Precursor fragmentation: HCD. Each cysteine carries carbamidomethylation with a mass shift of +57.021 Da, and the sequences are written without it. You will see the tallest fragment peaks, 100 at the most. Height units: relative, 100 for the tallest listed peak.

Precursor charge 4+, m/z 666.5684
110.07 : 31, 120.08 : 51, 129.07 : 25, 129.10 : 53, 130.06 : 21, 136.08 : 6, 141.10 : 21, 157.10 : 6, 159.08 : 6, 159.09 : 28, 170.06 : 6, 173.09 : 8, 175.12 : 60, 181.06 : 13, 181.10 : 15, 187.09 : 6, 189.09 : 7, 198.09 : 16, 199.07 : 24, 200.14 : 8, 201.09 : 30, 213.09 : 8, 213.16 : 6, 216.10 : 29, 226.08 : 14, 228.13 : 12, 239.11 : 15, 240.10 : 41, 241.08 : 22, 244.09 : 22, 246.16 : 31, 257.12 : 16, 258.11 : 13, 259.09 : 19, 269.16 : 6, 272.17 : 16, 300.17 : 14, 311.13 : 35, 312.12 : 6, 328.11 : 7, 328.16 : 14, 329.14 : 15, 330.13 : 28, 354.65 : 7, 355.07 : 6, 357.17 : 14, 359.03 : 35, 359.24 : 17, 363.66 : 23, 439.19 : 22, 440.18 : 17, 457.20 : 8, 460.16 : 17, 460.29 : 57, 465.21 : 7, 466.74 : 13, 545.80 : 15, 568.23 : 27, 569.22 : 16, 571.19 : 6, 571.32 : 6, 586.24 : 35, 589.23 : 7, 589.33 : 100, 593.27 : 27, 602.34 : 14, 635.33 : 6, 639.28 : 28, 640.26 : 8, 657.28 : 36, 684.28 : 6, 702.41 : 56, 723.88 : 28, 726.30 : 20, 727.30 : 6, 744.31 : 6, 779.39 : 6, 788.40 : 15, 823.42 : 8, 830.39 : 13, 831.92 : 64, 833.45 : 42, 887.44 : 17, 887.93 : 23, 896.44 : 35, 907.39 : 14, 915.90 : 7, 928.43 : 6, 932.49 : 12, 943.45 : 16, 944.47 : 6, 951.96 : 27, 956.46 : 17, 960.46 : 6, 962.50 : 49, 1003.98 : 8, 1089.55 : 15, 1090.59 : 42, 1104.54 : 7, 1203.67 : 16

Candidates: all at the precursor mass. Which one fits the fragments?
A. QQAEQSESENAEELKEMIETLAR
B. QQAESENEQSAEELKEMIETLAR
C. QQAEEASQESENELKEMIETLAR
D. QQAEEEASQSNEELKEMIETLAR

Final answer: C, QQAEEASQESENELKEMIETLAR. b and y ions with a match: 16 for A, 16 for B, 25 for C and 19 for D.

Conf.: 0.99
Fragment assignments: 175.12 y1; 246.16 y2; 359.24 y3; 460.29 y4; 589.33 y5; 702.41 y6; 833.45 y7; 962.50 y8; 1090.59 y9; 545.80 y9^2+; 1203.67 y10; 602.34 y10^2+; 723.88 y12^2+; 788.40 y13^2+; 831.92 y14^2+; 896.44 y15^2+; 960.46 y16^2+; 1003.98 y17^2+; 257.12 b2; 328.16 b3; 457.20 b4; 586.24 b5; 657.28 b6; 744.31 b7; 915.90 b16^2+; 571.32 y5-H2O; 779.39 y13-H2O^2+; 887.44 y15-H2O^2+; 887.93 y15-NH3^2+; 951.96 y16-NH3^2+; 239.11 b2-H2O; 240.10 b2-NH3; 311.13 b3-NH3; 439.19 b4-H2O; 440.18 b4-NH3; 568.23 b5-H2O; 569.22 b5-NH3; 639.28 b6-H2O; 640.26 b6-NH3; 726.30 b7-H2O; 907.39 b16-NH3^2+; 300.17 a3; 159.08 AS internal; 173.09 AE-CO internal; 198.09 SQ-H2O internal; 201.09 AE internal; 216.10 SQ internal; 226.08 EN-H2O internal; 241.08 EE-H2O internal; 244.09 EN internal; 258.11 QE internal; 259.09 EE internal; 312.12 AEE-H2O internal; 329.14 QAE internal; 330.13 AEE internal; 357.17 NEL internal; 460.16 ESEN internal